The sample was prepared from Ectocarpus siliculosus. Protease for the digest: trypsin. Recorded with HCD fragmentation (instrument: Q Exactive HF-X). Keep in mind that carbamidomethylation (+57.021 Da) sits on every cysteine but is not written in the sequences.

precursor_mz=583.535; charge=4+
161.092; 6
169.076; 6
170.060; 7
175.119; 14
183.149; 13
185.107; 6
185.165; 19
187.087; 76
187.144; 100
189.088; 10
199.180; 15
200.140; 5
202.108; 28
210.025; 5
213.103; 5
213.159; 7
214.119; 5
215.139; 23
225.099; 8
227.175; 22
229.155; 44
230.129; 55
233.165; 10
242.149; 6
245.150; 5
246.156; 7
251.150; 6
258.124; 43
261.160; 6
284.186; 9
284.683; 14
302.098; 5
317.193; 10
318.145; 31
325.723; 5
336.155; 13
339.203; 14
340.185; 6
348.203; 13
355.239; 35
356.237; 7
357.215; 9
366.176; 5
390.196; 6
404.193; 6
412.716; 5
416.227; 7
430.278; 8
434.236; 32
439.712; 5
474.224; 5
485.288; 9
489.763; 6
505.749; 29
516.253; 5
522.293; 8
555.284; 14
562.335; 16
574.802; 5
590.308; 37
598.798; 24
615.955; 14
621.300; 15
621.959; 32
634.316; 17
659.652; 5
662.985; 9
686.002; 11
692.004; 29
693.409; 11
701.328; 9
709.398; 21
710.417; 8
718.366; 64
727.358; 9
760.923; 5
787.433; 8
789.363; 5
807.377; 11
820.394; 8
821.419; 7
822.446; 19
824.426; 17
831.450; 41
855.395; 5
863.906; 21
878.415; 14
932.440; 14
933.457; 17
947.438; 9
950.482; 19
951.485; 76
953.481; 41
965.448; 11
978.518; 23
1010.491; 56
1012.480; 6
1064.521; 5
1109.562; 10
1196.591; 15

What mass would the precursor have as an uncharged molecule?
2330.111 Da, i.e. (m/z − 1.00728) × 4.

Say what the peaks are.
175.119 -> y1+ +R, 434.236 -> y4+ +GTT, 562.335 -> y5+ +K, 709.398 -> y6+ +F, 824.426 -> y7+ +D, 412.716 -> y7++, 1010.491 -> y9+ +GE, 505.749 -> y9++, 1109.562 -> y10+ +V, 555.284 -> y10++, 1196.591 -> y11+ +S, 598.798 -> y11++, 634.316 -> y12++ +A, 727.358 -> y13++ +W, 820.394 -> y15++ +GE, 863.906 -> y16++ +S, 932.440 -> y17++ +H, 621.959 -> y17+++, 659.652 -> y18+++ +L, 692.004 -> y19+++ +P, 258.124 -> b2+ +AW, 878.415 -> b8+, 439.712 -> b8++, 416.227 -> y4-H2O+, 855.395 -> y16-NH3++, 230.129 -> a2+, 302.098 -> internal-GED, 348.203 -> internal-PLH, 621.300 -> internal-PLHSGE

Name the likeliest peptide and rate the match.
AWPLHSGEWASVGEDFKGTTR [confident, 99%]

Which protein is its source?
Plastid lipid-associated protein/fibrillin conserved domain-containing protein (Esi_0033_0059, D7FXJ9), residues 95 to 115.

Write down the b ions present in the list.
b2 and b8.

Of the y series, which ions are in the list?
y1, y4, y5, y6, y7, y9, y10, y11, y12, y13, y15, y16, y17, y18 and y19.